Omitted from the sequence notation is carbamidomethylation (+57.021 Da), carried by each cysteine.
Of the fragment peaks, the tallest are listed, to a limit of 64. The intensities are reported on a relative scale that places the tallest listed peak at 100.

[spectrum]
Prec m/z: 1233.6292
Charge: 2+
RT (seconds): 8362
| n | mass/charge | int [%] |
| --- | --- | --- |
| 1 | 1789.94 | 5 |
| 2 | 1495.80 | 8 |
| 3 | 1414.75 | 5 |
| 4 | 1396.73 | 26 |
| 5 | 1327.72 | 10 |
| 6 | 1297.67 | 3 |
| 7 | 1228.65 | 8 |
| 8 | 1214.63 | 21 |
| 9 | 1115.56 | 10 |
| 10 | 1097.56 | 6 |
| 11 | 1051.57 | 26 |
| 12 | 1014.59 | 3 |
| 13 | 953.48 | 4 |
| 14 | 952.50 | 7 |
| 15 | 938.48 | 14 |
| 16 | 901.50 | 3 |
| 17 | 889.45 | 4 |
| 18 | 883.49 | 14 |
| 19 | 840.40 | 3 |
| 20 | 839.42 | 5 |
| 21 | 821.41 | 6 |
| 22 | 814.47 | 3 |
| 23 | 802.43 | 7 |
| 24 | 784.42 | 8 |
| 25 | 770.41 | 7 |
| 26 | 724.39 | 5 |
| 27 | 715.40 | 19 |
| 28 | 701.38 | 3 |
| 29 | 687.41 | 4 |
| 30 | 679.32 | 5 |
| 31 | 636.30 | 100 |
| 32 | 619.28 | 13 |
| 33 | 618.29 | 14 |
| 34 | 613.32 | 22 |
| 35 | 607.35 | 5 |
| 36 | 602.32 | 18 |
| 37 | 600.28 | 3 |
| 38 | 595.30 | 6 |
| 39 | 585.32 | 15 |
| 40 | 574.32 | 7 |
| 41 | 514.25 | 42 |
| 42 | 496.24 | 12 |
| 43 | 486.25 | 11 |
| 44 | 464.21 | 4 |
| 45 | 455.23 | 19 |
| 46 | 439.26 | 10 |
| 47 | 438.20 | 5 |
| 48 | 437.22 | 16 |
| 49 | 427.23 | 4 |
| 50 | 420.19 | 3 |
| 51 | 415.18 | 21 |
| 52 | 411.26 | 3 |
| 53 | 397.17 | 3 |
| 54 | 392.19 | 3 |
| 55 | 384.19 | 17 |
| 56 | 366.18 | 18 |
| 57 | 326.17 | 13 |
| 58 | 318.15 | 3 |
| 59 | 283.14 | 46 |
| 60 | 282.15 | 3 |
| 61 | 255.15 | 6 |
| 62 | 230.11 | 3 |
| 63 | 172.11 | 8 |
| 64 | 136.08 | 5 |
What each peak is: 136.08 (immonium Y); 230.11 (int QT); 283.14 (int PGQ); 318.15 (int LGM(ox)); 326.17 (int PLD); 384.19 (int PGQT); 415.18 (int PTTD); 439.26 (int PLDL); 455.23 (int PGQTA); 464.21 (y4-H2O); 496.24 (b5-H2O); 514.25 (b5); 585.32 (a6); 595.30 (b6-H2O); 602.32 (int PLDLY); 613.32 (b6); 618.29 (y6-H2O); 619.28 (y6-NH3); 636.30 (y6); 715.40 (int PLDLYL); 889.45 (y9-CH4SO); 938.48 (b9); 1051.57 (b10); 1214.63 (b11); 1327.72 (b12); 1396.73 (b13-H2O); 1414.75 (b13); 1495.80 (b14-H2O); 1789.94 (y17-CH4SO)
Candidate: VPTTDVPLDLYLSVLGM(ox)PGQTAY (confidence 90%)
Modifications: oxidation on M17; Error: +1.6 ppm; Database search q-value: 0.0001; Neutral mass: 2465.244 Da; Termini: one end was not made by the enzyme; Order not fixed by the main ion series: V1-D5, P7-D9, V14-M17, P18-Y23

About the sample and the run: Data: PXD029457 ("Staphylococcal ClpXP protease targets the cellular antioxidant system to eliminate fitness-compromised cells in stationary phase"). The sample was prepared from Staphylococcus aureus. The study asks how Staphylococcus aureus maintains population fitness in stationary phase after growth with excess glucose, proposing that acetate-induced protein damage triggers ClpXP-dependent cell death by degrading antioxidant capacity. Proteomes of a clpP mutant and wild type were compared in stationary phase, with three biological replicates per group. Digestion protease: trypsin. These spectra were measured on Orbitrap Fusion Lumos.